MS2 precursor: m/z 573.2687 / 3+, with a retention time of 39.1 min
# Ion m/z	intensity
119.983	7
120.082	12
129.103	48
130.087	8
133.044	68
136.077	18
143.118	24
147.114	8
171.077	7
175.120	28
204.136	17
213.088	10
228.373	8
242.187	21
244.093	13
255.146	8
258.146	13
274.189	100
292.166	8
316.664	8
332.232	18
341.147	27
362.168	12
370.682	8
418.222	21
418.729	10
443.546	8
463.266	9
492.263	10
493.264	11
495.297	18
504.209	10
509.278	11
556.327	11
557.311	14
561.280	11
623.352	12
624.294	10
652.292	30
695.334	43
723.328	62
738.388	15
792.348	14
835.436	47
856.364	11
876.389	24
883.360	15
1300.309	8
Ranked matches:
1) SRFTC(+57.02)AC(+57.02)PDQYKGK (near certain, 99%)
Chemical formula: C72H112N22O23S2; Calculated mass: 1716.7712 Da; Mass error: +7.6 ppm; Intensity explained: 57%; Source protein: Factor VII-activating protease (Habp2, Q8K0D2); Species: Mus musculus; Precursor neutral mass: 1716.784 Da
Peak annotations: {"120.08": "Imm-F", "129.10": "y1-H2O", "130.09": "y1-NH3", "133.04": "Imm-C(cam)", "136.08": "Imm-Y", "147.11": "y1", "204.14": "y2", "332.23": "y3", "341.15": "int PDQ", "362.17": "b6++", "418.22": "y7++", "492.26": "b4", "495.30": "y4", "504.21": "int PDQY", "623.35": "y5", "624.29": "a5", "652.29": "b5", "695.33": "a6", "723.33": "b6", "738.39": "y6", "835.44": "y7", "883.36": "b7"}

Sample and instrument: The material is from Mus musculus. EVs from 48 h serum-free AML12 conditioned medium by sequential centrifugation and double 100,000 g ultracentrifugation; Rapigest lysis, reduction, alkylation, trypsin digestion; nanoLC-MS/MS on Q Exactive, positive mode, top-10 DDA, m/z 400-1600. Experimental condition: strain: AML12; material: extracellular vesicles from hepatocyte conditioned medium; genotype: wild type; medium: serum-free medium; time: 48 h conditioning; extract: ultracentrifugation EV pellet. Cleaved with trypsin. Run on Q Exactive.